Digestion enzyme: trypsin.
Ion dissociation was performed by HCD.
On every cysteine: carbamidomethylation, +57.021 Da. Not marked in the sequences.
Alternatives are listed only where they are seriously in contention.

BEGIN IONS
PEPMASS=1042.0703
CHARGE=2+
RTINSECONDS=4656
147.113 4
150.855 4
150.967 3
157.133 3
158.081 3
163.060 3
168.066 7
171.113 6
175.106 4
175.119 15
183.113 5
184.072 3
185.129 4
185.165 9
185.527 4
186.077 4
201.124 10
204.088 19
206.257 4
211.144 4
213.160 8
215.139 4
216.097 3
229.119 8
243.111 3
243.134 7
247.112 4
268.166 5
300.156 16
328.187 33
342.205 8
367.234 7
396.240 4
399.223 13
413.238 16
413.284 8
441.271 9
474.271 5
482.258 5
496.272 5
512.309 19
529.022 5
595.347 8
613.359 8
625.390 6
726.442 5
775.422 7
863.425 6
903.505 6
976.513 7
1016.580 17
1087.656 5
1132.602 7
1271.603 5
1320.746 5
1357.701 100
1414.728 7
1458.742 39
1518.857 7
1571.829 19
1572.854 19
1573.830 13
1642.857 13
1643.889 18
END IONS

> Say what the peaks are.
{"175.119": "y1", "474.271": "y4", "775.422": "y7", "1016.580": "y9", "1357.701": "y12", "1458.742": "y13", "1571.829": "y14", "1642.857": "y15", "213.160": "b2", "328.187": "b3", "441.271": "b4", "512.309": "b5", "625.390": "b6", "726.442": "b7", "185.165": "a2", "157.133": "internal-IA-CO", "183.113": "internal-SL-H2O", "185.129": "internal-IA", "201.124": "internal-SL", "215.139": "internal-LT", "216.097": "internal-QS", "229.119": "internal-ID", "300.156": "internal-DIA", "342.205": "internal-IDI", "413.238": "internal-IDIA"}

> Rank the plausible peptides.
VIDIALTPEDIQSLTALDR (0.99)